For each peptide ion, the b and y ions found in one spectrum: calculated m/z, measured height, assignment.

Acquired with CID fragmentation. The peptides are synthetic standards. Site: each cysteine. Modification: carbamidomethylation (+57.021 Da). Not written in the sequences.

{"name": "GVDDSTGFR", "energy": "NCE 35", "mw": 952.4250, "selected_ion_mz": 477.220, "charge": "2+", "ions": {"157.10": [18, "b2"], "175.12": [5, "y1"], "272.12": [10, "b3"], "284.15": [1, "y5^2"], "322.19": [5, "y2"], "379.21": [21, "y3"], "387.15": [11, "b4"], "399.17": [6, "y7^2"], "448.71": [2, "y8^2"], "480.26": [1, "y4"], "567.29": [18, "y5"], "575.23": [10, "b6"], "632.25": [2, "b7"], "682.32": [21, "y6"], "779.32": [11, "b8"], "797.34": [100, "y7"]}}

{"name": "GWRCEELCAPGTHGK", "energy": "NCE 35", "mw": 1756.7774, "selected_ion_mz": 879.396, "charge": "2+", "ions": {"244.11": [1, "b2"], "334.18": [1, "y7^2"], "341.19": [10, "y3"], "400.21": [4, "b3"], "414.20": [1, "y8^2"], "442.24": [5, "y4"], "466.21": [1, "b7^2"], "499.26": [3, "y5"], "535.26": [2, "y10^2"], "546.22": [2, "b8^2"], "560.24": [7, "b4"], "581.74": [2, "b9^2"], "596.32": [64, "y6"], "599.78": [1, "y11^2"], "667.35": [20, "y7"], "679.79": [2, "y12^2"], "689.28": [16, "b5"], "709.30": [4, "b12^2"], "757.85": [9, "y13^2"], "777.83": [17, "b13^2"], "806.34": [31, "b14^2"], "818.33": [32, "b6"], "827.38": [15, "y8"], "850.89": [5, "y14^2"], "931.41": [16, "b7"], "940.47": [14, "y9"], "1069.51": [11, "y10"], "1091.44": [27, "b8"], "1162.48": [100, "b9"], "1198.55": [3, "y11"], "1259.53": [4, "b10"], "1316.55": [8, "b11"], "1358.58": [7, "y12"], "1417.60": [28, "b12"], "1514.68": [1, "y13"], "1554.66": [4, "b13"], "1611.68": [1, "b14"]}}

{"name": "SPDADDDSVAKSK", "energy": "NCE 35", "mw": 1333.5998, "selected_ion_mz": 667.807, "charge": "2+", "ions": {"234.14": [21, "y2"], "300.12": [24, "b3"], "310.19": [1, "y6^2"], "362.24": [16, "y3"], "371.16": [15, "b4"], "433.28": [21, "y4"], "482.73": [9, "y9^2"], "486.18": [32, "b5"], "518.25": [45, "y10^2"], "532.35": [8, "y5"], "551.24": [3, "b11^2"], "575.76": [100, "y11^2"], "601.21": [52, "b6"], "619.38": [72, "y6"], "624.29": [37, "y12^2"], "716.24": [43, "b7"], "734.40": [69, "y7"], "849.43": [62, "y8"], "902.34": [10, "b9"], "964.46": [70, "y9"], "973.37": [7, "b10"], "1035.50": [54, "y10"], "1101.47": [14, "b11"], "1150.52": [23, "y11"], "1188.50": [10, "b12"]}}

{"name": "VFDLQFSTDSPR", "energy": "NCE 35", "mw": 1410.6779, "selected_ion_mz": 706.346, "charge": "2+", "ions": {"247.14": [8, "b2"], "272.17": [16, "y2"], "359.20": [28, "y3"], "362.17": [34, "b3"], "405.19": [1, "y7^2"], "469.22": [1, "y8^2"], "474.23": [15, "y4"], "475.26": [18, "b4"], "525.76": [1, "y9^2"], "575.28": [30, "y5"], "583.28": [4, "y10^2"], "603.31": [43, "b5"], "656.81": [9, "y11^2"], "662.31": [67, "y6"], "750.38": [32, "b6"], "809.38": [100, "y7"], "837.41": [10, "b7"], "937.44": [59, "y8"], "938.46": [28, "b8"], "1050.52": [18, "y9"], "1053.49": [22, "b9"], "1140.52": [16, "b10"], "1165.55": [38, "y10"], "1237.57": [1, "b11"], "1312.62": [1, "y11"]}}

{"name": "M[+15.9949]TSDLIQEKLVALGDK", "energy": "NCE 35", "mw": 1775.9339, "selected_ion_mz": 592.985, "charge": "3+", "ions": {"216.63": [1, "y4^2"], "249.09": [10, "b2"], "252.14": [1, "y5^2"], "262.14": [4, "y2"], "301.68": [3, "y6^2"], "319.16": [8, "y3"], "336.12": [2, "b3"], "358.22": [2, "y7^2"], "422.27": [6, "y8^2"], "432.25": [7, "y4"], "451.15": [4, "b4"], "486.79": [6, "y9^2"], "503.28": [17, "y5"], "531.76": [8, "b9^2"], "550.82": [32, "y10^2"], "564.23": [32, "b5"], "588.30": [1, "b10^2"], "602.35": [14, "y6"], "607.36": [14, "y11^2"], "637.84": [3, "b11^2"], "663.90": [27, "y12^2"], "673.36": [5, "b12^2"], "677.32": [7, "b6"], "715.43": [17, "y7"], "721.42": [37, "y13^2"], "729.90": [5, "b13^2"], "758.41": [13, "b14^2"], "764.93": [100, "y14^2"], "805.38": [3, "b7"], "815.46": [25, "y15^2"], "815.92": [25, "b15^2"], "843.53": [5, "y8"], "934.42": [2, "b8"], "972.57": [3, "y9"], "1062.51": [1, "b9"], "1100.63": [1, "y10"], "1175.60": [1, "b10"], "1213.72": [1, "y11"], "1274.67": [1, "b11"]}}

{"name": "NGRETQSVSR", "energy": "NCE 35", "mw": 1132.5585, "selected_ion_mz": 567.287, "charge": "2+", "ions": {"172.07": [1, "b2"], "175.12": [9, "y1"], "262.15": [10, "y2"], "328.17": [8, "b3"], "339.18": [1, "y6^2"], "361.22": [9, "y3"], "387.18": [3, "b7^2"], "436.71": [4, "b8^2"], "448.25": [21, "y4"], "457.22": [10, "b4"], "480.23": [5, "b9^2"], "481.75": [8, "y8^2"], "510.27": [16, "y9^2"], "558.26": [100, "b5"], "576.31": [10, "y5"], "677.36": [36, "y6"], "686.32": [11, "b6"], "773.35": [11, "b7"], "806.40": [38, "y7"], "872.42": [27, "b8"], "959.45": [19, "b9"], "962.50": [1, "y8"], "1019.52": [1, "y9"]}}

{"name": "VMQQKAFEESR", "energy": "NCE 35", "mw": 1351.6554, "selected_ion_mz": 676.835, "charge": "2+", "ions": {"231.12": [4, "b2"], "262.15": [25, "y2"], "308.17": [1, "b5^2"], "343.69": [1, "b6^2"], "359.17": [11, "b3"], "369.67": [1, "y6^2"], "391.19": [16, "y3"], "417.22": [1, "b7^2"], "433.72": [3, "y7^2"], "481.74": [1, "b8^2"], "487.23": [11, "b4"], "497.75": [1, "y8^2"], "520.24": [17, "y4"], "546.26": [1, "b9^2"], "561.78": [16, "y9^2"], "589.78": [1, "b10^2"], "615.33": [9, "b5"], "627.30": [47, "y10^2"], "667.30": [71, "y5"], "686.37": [9, "b6"], "738.34": [100, "y6"], "833.43": [9, "b7"], "866.44": [54, "y7"], "962.48": [12, "b8"], "994.50": [42, "y8"], "1091.52": [22, "b9"], "1122.55": [21, "y9"], "1178.55": [4, "b10"], "1253.59": [1, "y10"]}}

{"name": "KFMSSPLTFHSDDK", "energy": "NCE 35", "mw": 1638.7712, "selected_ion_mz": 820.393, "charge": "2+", "ions": {"262.14": [12, "y2"], "276.17": [5, "b2"], "377.17": [6, "y3"], "396.21": [1, "b7^2"], "407.21": [8, "b3"], "425.19": [1, "y7^2"], "464.20": [19, "y4"], "481.73": [1, "y8^2"], "494.24": [8, "b4"], "520.27": [1, "b9^2"], "530.26": [5, "y9^2"], "573.77": [2, "y10^2"], "581.28": [22, "b5"], "588.80": [4, "b10^2"], "601.26": [25, "y5"], "617.29": [8, "y11^2"], "632.31": [5, "b11^2"], "678.33": [5, "b6"], "682.81": [8, "y12^2"], "689.83": [16, "b12^2"], "747.34": [93, "b13^2"], "748.33": [28, "y6"], "756.35": [100, "y13^2"], "791.41": [42, "b7"], "849.37": [27, "y7"], "892.46": [14, "b8"], "962.46": [6, "y8"], "1039.53": [21, "b9"], "1059.51": [96, "y9"], "1146.54": [32, "y10"], "1176.59": [25, "b10"], "1233.57": [43, "y11"], "1263.62": [6, "b11"], "1364.62": [40, "y12"], "1378.65": [31, "b12"], "1493.67": [10, "b13"], "1511.68": [18, "y13"]}}

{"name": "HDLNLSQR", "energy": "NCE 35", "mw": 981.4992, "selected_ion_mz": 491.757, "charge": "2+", "ions": {"175.12": [3, "y1"], "252.15": [1, "y4^2"], "253.09": [51, "b2"], "297.16": [1, "b5^2"], "303.18": [2, "y2"], "309.17": [1, "y5^2"], "366.18": [7, "b3"], "390.21": [16, "y3"], "404.70": [1, "b7^2"], "423.23": [1, "y7^2"], "480.22": [8, "b4"], "503.29": [11, "y4"], "593.30": [10, "b5"], "617.34": [39, "y5"], "680.34": [4, "b6"], "730.42": [100, "y6"], "808.39": [4, "b7"], "845.45": [81, "y7"]}}

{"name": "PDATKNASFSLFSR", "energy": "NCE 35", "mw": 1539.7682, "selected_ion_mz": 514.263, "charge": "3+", "ions": {"175.12": [4, "y1"], "205.11": [1, "y3^2"], "213.09": [12, "b2"], "257.14": [1, "b5^2"], "261.66": [3, "y4^2"], "262.15": [10, "y2"], "284.12": [7, "b3"], "305.17": [7, "y5^2"], "314.16": [3, "b6^2"], "349.68": [11, "b7^2"], "378.71": [15, "y6^2"], "385.17": [11, "b4"], "393.19": [10, "b8^2"], "409.22": [72, "y3"], "457.74": [23, "y8^2"], "466.73": [11, "b9^2"], "510.24": [1, "b10^2"], "513.27": [1, "b5"], "522.30": [38, "y4"], "566.79": [13, "b11^2"], "578.81": [6, "y10^2"], "609.34": [71, "y5"], "627.31": [5, "b6"], "629.33": [18, "y11^2"], "640.32": [5, "b12^2"], "664.85": [99, "y12^2"], "683.84": [1, "b13^2"], "698.35": [6, "b7"], "722.36": [100, "y13^2"], "756.40": [34, "y6"], "785.38": [9, "b8"], "843.44": [15, "y7"], "914.47": [7, "y8"], "932.45": [4, "b9"], "1019.48": [2, "b10"], "1028.52": [3, "y9"], "1132.56": [1, "b11"]}}

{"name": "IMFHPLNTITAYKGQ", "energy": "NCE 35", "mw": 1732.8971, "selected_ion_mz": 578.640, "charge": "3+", "ions": {"204.10": [1, "y2"], "245.13": [2, "b2"], "248.13": [1, "y4^2"], "265.13": [1, "b4^2"], "283.65": [1, "y5^2"], "332.19": [1, "y3"], "334.17": [14, "y6^2"], "370.20": [1, "b6^2"], "390.72": [2, "y7^2"], "392.20": [1, "b3"], "427.22": [1, "b7^2"], "441.24": [2, "y8^2"], "477.75": [18, "b8^2"], "495.26": [23, "y4"], "498.26": [2, "y9^2"], "529.26": [3, "b4"], "534.29": [76, "b9^2"], "554.80": [4, "y10^2"], "566.29": [23, "y5"], "584.81": [1, "b10^2"], "603.33": [2, "y11^2"], "620.33": [8, "b11^2"], "626.31": [1, "b5"], "667.34": [100, "y6"], "671.86": [1, "y12^2"], "701.86": [1, "b12^2"], "739.40": [1, "b6"], "745.39": [16, "y13^2"], "765.91": [1, "b13^2"], "780.43": [2, "y7"], "794.42": [6, "b14^2"], "810.91": [1, "y14^2"], "853.44": [2, "b7"], "881.47": [1, "y8"], "954.49": [15, "b8"], "995.52": [1, "y9"], "1067.57": [6, "b9"], "1108.60": [1, "y10"], "1168.62": [1, "b10"], "1239.66": [1, "b11"], "1402.72": [1, "b12"]}}

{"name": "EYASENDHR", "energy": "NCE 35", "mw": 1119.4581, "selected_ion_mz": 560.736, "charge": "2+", "ions": {"175.12": [20, "y1"], "293.11": [7, "b2"], "312.18": [38, "y2"], "364.15": [10, "b3"], "379.16": [31, "y6^2"], "414.68": [100, "y7^2"], "427.20": [20, "y3"], "473.68": [12, "b8^2"], "496.22": [92, "y8^2"], "541.25": [94, "y4"], "670.29": [36, "y5"], "757.32": [58, "y6"], "809.29": [28, "b7"], "828.36": [59, "y7"], "946.35": [13, "b8"], "991.42": [2, "y8"]}}